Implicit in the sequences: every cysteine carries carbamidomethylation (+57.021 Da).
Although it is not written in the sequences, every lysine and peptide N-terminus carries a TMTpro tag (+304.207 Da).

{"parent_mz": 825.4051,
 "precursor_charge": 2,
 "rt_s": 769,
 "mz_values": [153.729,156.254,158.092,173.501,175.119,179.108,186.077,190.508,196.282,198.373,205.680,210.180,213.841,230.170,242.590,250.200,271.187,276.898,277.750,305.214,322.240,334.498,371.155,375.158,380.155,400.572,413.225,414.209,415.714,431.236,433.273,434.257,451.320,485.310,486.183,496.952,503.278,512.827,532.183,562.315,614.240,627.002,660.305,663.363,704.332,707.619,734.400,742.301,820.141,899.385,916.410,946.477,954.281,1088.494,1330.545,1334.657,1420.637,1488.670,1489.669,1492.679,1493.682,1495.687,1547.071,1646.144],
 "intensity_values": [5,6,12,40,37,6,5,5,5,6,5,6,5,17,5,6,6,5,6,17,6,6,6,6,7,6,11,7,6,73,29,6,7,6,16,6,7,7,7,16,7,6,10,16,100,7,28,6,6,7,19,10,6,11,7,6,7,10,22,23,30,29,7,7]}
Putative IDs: {"QETAPDTGDQQR": "confident"}
Mods: only the fixed ones | Molecular formula: C60[13C]7H109N19[15N]2O27 | Share of listed intensity explained: 51% | Bond coverage: 7 of 11 | Source protein: Lipopolysaccharide-responsive and beige-like anchor protein (Lrba, A0A0G2JYR4) | Organism: Rattus norvegicus
Peaks accounted for: 158.092 y1-NH3, 175.119 y1, 305.214 whole tag, 371.155 int(PDTG), 413.225 y3-H2O, 414.209 y3-NH3, 431.236 y3, 433.273 b1, 486.183 int(PDTGD), 562.315 b2, 614.240 int(PDTGDQ), 663.363 b3, 704.332 y6, 734.400 b4, 899.385 y8-NH3, 916.410 y8, 946.477 b6, 1088.494 y10

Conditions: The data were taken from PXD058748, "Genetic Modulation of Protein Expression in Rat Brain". Species of origin: Rattus norvegicus. The sample: material: whole brain. Proteins were subjected to digestion with trypsin. These are HCD spectra acquired on Orbitrap Fusion.